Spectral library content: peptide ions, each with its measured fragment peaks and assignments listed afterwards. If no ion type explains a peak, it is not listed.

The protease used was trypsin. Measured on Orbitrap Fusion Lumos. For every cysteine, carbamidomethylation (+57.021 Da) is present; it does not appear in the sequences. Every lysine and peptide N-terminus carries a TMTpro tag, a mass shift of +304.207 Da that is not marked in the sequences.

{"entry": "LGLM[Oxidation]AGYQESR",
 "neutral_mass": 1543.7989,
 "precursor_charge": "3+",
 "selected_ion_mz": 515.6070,
 "data": {"245.124": [5, "y2-NH3"], "262.151": [15, "y2"], "305.213": [21, "whole tag"], "390.302": [8, "a1"], "391.194": [10, "y3"], "418.298": [21, "b1"], "475.320": [93, "b2"], "502.228": [9, "y4-NH3"], "519.253": [20, "y4"], "560.409": [20, "a3"], "588.405": [100, "b3"], "682.316": [21, "y5"], "739.338": [43, "y6"], "810.374": [41, "y7"], "863.504": [6, "b6"], "1063.515": [9, "y10-CH4SO"]}}
Confidence: secure

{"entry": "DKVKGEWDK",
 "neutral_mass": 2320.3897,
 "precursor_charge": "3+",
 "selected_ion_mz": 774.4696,
 "data": {"305.214": [29, "whole tag"], "420.241": [39, "b1"], "451.319": [100, "y1"], "566.348": [19, "y2"], "634.722": [23, "y8 3+"], "685.898": [10, "y6 2+"], "692.461": [39, "b4 2+"], "752.427": [27, "y3"], "768.470": [17, "prec-H2O 3+"], "785.493": [28, "b6 2+"], "852.544": [15, "b2"], "878.532": [11, "b7 2+"], "923.623": [10, "a3"], "936.045": [85, "b8 2+"], "938.487": [29, "y5"]}}
Confidence: secure

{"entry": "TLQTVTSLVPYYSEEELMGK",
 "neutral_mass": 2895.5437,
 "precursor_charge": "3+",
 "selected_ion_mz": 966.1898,
 "data": {"136.076": [13, "immonium Y"], "233.129": [17, "PY-CO internal"], "261.123": [29, "PY internal"], "305.215": [6, "whole tag"], "424.187": [20, "PYY internal"], "451.321": [32, "y1"], "508.341": [100, "y2"], "519.346": [11, "b2"], "639.382": [53, "y3"], "640.262": [9, "PYYSE internal"], "647.403": [35, "b3"], "730.441": [16, "b4-H2O"], "748.451": [41, "b4"], "752.466": [29, "y4"], "847.522": [27, "b5"], "881.506": [13, "y5"], "948.570": [12, "b6"], "1010.543": [9, "y6"], "1017.591": [44, "b7-H2O"], "1035.603": [22, "b7"], "1130.673": [23, "b8-H2O"], "1148.686": [26, "b8"], "1226.631": [13, "y8"], "1247.749": [57, "b9"], "1649.803": [19, "y11"]}}
Confidence: secure